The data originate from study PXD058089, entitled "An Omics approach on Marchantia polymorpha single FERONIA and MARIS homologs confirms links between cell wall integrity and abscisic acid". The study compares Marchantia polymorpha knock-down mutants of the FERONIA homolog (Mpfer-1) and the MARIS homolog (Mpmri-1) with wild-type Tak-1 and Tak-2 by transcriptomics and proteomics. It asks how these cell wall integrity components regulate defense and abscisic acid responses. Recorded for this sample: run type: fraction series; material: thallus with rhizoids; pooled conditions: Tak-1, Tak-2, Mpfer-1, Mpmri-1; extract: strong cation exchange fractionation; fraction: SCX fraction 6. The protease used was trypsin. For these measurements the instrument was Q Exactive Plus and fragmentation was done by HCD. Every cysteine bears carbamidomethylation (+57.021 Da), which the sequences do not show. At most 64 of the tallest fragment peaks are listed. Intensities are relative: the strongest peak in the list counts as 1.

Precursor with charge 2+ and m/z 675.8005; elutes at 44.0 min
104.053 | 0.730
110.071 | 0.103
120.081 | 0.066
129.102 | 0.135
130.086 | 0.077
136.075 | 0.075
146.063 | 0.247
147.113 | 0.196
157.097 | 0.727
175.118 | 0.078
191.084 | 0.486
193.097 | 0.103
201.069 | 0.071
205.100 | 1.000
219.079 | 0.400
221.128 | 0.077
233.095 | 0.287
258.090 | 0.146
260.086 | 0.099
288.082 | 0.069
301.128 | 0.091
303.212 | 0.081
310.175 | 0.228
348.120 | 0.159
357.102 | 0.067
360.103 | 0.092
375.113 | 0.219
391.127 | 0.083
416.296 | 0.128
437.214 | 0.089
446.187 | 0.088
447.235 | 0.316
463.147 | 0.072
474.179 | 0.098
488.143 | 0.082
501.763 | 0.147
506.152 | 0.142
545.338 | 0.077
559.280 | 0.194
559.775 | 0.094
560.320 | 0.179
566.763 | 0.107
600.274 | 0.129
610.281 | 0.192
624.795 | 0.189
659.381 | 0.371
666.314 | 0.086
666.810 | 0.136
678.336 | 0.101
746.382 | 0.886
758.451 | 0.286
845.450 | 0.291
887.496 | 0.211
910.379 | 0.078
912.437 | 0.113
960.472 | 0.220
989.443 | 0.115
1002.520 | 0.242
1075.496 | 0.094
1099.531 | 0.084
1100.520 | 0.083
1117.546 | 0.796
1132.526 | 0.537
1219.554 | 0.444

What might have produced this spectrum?
MSGDDVGELHYK - almost certain, 99%

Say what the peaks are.
147.113,y1 +K
310.175,y2 +Y
447.235,y3 +H
560.320,y4 +L
746.382,y6 +GE
845.450,y7 +V
960.472,y8 +D
1075.496,y9 +D
1132.526,y10 +G
566.763,y10²⁺
1219.554,y11 +S
610.281,y11²⁺
219.079,b2 +MS
391.127,b4 +GD
506.152,b5 +D
129.102,y1-H2O
130.086,y1-NH3
201.069,b2-H2O
258.090,b3-H2O
488.143,b5-H2O
191.084,a2
157.097,VG internal
260.086,SGD internal
288.082,GDD internal
301.128,HY internal
375.113,SGDD internal
437.214,GELH internal
104.053,immonium M
110.071,immonium H
136.075,immonium Y
Likely co-fragmented peptide: TMDDEVNELRK [z=2] - b2 233.095, y2 303.212, b3 348.120, y3 416.296, b4 463.147, y4 545.338, y5 659.381, y6 758.451, y7 887.496, y8 1002.520, y9 1117.546